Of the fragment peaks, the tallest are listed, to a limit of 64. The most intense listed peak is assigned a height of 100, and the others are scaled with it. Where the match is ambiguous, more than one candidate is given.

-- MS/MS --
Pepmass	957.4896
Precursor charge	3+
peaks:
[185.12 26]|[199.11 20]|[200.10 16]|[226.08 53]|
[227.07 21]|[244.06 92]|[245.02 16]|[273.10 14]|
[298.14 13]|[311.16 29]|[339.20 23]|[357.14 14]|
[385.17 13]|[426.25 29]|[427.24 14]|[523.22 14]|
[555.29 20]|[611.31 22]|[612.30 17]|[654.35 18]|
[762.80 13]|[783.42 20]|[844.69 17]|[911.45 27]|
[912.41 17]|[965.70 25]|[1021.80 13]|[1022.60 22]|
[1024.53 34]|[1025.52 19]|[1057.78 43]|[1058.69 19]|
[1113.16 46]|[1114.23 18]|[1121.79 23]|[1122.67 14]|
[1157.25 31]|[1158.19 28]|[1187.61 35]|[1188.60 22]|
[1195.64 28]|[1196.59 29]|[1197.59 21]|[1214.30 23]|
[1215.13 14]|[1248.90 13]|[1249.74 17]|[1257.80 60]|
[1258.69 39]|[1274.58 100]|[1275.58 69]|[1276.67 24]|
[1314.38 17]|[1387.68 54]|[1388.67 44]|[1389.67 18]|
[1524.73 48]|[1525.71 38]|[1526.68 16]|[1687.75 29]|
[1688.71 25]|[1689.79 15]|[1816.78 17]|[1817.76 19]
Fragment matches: {"y1": 185.12, "b2-H2O": 226.08, "b2": 244.06, "y2": 298.14, "b3-H2O": 339.20, "b3": 357.14, "y3": 426.25, "y4": 555.29, "b6-H2O": 611.31, "y5": 654.35, "y12++": 762.80, "y6": 783.42, "y13++": 844.69, "y7": 911.45, "y7 iso1": 912.41, "y15++": 965.70, "y8": 1024.53, "y8 iso1": 1025.52, "y17++": 1057.78, "y18++": 1121.79, "y19++": 1157.25, "y9": 1187.61, "y9 iso1": 1188.60, "y20++ or b21-H2O++": 1214.30, "y21++": 1257.80, "y10": 1274.58, "y10 iso1": 1275.58, "y22++": 1314.38, "y11": 1387.68, "y11 iso1": 1388.67, "y12": 1524.73, "y12 iso1": 1525.71, "y13": 1687.75, "y13 iso1": 1688.71, "y14": 1816.78, "y14 iso1": 1817.76}
Candidates, best first:
1) ENISNAQALLEYHLSYLQEVEQLR(+10.01) (0.99)
Calculated mass: 2869.4486 Da | Intensity explained: 67% | Bonds covered: 20 of 23 | Protein: RNA-binding protein FXR2 (FXR2, P51116) | Position in protein: 352-375 | Order not shown by the fragments: E1-N2, S4-N5, A8-L9

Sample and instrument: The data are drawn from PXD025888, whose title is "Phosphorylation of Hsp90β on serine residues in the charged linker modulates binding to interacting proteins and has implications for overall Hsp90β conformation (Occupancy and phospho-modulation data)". Biological source: Homo sapiens. The instrument in this experiment was Orbitrap Fusion. Fragment tolerance: 0.5 m/z.